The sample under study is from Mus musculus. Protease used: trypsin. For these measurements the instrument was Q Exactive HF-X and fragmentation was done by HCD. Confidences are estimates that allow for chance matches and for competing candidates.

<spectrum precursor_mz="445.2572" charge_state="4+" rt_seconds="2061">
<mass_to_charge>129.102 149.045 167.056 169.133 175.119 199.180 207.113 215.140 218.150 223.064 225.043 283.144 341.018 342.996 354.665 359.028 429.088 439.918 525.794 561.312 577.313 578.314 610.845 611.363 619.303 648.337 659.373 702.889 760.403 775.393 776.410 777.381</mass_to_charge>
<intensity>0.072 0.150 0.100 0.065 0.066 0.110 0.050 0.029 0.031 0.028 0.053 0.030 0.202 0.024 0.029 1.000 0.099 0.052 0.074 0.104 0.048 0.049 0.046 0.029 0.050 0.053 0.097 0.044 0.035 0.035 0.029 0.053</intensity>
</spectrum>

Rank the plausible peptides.
- IIFSPVAPKEEHVRR (99%)

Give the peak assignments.
199.18 = a2 | 561.31 = y9++ | 659.37 = y11++ | 525.79 = y8++ | 175.12 = y1 | 439.92 = y11+++ | 610.85 = y10++ | 702.89 = y12++

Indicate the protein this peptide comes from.
UDP-N-acetylglucosamine--peptide N-acetylglucosaminyltransferase 110 kDa subunit (Ogt, Q8CGY8), residues 900 to 914.